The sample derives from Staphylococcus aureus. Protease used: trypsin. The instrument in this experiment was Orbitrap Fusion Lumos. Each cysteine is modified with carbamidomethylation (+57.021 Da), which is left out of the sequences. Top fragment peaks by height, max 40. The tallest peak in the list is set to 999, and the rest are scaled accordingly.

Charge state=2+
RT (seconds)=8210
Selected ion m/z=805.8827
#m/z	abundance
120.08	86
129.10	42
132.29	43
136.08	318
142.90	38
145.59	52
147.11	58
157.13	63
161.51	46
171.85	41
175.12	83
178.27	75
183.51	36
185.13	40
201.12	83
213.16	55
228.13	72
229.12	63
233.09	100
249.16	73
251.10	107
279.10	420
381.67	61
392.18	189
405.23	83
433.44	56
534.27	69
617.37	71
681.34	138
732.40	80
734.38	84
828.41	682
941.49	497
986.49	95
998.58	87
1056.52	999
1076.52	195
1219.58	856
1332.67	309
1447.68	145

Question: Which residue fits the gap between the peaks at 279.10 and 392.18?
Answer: Delta = 113.08; match: leucine or isoleucine (L/I) (residue mass 113.08).

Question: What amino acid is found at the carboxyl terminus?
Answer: Arginine, i.e. R.

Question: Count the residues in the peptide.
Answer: Length: 12 residues.

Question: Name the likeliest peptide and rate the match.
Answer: YDLYDIFFEMVR (very strong, 99%)

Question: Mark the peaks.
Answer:
  120.08 immonium F
  136.08 immonium Y
  175.12 y1
  201.12 int(DL-CO)
  229.12 int(DL)
  251.10 a2
  279.10 b2
  392.18 b3
  405.23 y3
  534.27 y4
  681.34 y5
  828.41 y6
  941.49 y7
  1056.52 y8
  1219.58 y9
  1332.67 y10
  1447.68 y11

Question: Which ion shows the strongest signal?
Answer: The signal at m/z 1056.52 corresponds to y8, namely the last 8 residues (DIFFEMVR), charge 1+.

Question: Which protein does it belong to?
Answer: 3'-5' exonuclease DinG (dinG, Q99U34), residues 189 to 200.